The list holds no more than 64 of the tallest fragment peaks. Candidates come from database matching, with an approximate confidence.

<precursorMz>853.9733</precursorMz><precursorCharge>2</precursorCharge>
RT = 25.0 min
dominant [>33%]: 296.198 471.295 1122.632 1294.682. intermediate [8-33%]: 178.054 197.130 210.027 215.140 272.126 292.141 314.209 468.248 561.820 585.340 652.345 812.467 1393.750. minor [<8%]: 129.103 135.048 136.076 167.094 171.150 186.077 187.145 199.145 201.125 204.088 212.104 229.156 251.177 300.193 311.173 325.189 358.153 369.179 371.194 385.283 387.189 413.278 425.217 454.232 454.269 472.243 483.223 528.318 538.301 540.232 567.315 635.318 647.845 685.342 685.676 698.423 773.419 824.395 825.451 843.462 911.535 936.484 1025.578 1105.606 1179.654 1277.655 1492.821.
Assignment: ITVVD(+57.02)PNVNLNPNLK
How sure: likely, 75%
Precursor neutral mass: 1705.932 Da
Peaks accounted for:
m/z 129.103: y1-H2O
m/z 171.150: VV-CO internal
m/z 187.145: a2
m/z 197.130: b2-H2O
m/z 199.145: VV internal
m/z 201.125: TV internal
m/z 212.104: PN internal
m/z 215.140: b2
m/z 272.126: VD(+57.02) internal
m/z 296.198: b3-H2O
m/z 300.193: TVV internal
m/z 311.173: PNV internal
m/z 314.209: b3
m/z 325.189: LNP internal
m/z 369.179: VD(+57.02)P internal
m/z 371.194: VVD(+57.02) internal
m/z 385.283: a4
m/z 413.278: b4
m/z 425.217: PNVN internal
m/z 454.269: y4-NH3
m/z 468.248: VVD(+57.02)P internal
m/z 471.295: y4
m/z 472.243: TVVD(+57.02) internal
m/z 483.223: VD(+57.02)PN internal
m/z 538.301: PNVNL internal
m/z 561.820: y10^2
m/z 567.315: b5-H2O
m/z 585.340: y5
m/z 647.845: y11^2
m/z 652.345: PNVNLN internal
m/z 698.423: y6
m/z 812.467: y7
m/z 911.535: y8
m/z 1025.578: y9
m/z 1277.655: y11-NH3
m/z 1294.682: y11
m/z 1393.750: y12
m/z 1492.821: y13

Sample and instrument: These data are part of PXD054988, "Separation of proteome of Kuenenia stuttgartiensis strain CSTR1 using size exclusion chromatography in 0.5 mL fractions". The specimen is from Candidatus Kuenenia stuttgartensis. Sample details: run type: fraction series; strain: CSTR1; material: cell extract; extract: size exclusion fraction F3 (0.5 mL); fraction: F3. The digesting enzyme was trypsin. Instrument and fragmentation method: Orbitrap Fusion, HCD.